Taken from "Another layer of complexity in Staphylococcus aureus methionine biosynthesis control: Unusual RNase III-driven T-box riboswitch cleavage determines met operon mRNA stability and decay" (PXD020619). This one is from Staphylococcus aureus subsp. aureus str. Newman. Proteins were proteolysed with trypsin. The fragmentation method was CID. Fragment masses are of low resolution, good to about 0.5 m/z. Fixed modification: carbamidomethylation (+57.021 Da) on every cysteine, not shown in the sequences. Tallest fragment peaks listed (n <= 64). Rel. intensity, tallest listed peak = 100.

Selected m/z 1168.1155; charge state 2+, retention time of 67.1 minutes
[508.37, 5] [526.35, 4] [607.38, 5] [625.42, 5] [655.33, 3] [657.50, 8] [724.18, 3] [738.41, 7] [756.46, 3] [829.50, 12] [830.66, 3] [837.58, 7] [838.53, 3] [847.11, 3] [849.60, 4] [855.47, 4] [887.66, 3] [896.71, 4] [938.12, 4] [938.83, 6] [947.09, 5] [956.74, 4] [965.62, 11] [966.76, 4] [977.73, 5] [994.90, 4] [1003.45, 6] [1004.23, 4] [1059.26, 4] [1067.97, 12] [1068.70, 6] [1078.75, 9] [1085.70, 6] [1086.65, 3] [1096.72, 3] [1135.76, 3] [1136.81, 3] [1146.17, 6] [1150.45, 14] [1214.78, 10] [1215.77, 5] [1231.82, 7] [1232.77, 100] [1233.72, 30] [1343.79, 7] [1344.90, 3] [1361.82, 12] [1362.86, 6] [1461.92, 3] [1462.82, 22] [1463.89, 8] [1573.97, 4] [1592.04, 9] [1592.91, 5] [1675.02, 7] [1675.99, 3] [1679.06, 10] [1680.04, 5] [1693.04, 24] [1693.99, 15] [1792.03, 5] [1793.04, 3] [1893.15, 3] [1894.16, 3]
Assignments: 657.50 y7+, 829.50 y9+, 965.62 y10+, 1078.75 y11+, 1135.76 y12+, 1232.77 y13+, 1361.82 y14+, 1462.82 y15+, 1592.04 y16+, 1693.04 y17+, 847.11 y17++, 1792.03 y18+, 896.71 y18++, 1893.15 y19+, 947.09 y19++, 1067.97 y21++, 1679.06 b16+, 1214.78 y13-H2O+, 1343.79 y14-H2O+, 1573.97 y16-H2O+, 1675.02 y17-H2O+, 526.35 b5-H2O+, 625.42 b6-H2O+, 855.47 b8-H2O+, 956.74 b9-H2O+, 1085.70 b10-H2O+, 830.66 y9+ M+1, 966.76 y10+ M+1, 1233.72 y13+ M+1, 1362.86 y14+ M+1, 1463.89 y15+ M+1, 1592.91 y16+ M+1, 1680.04 b16+ M+1, 1693.99 y17+ M+1, 1793.04 y18+ M+1, 1894.16 y19+ M+1
Sequence: TVELTVTETEPGIK(+8)GDTATGATK(+8) [near certain, 99%]
PTMs: a heavy SILAC label on K14 and a heavy SILAC label on K23
Chemical formula: C86[13C]12H167N21[15N]4O39
Theoretical neutral mass: 2334.2137 Da
Error: +1.2 ppm
Bonds covered: 13 of 22
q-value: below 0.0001
Protein: Elongation factor P (efp, A6QH73)
Organism: Staphylococcus aureus
Neutral mass: 2334.216 Da
Stretches of unproven order: T1-V2, E3-L4, G15-D16, T17-K23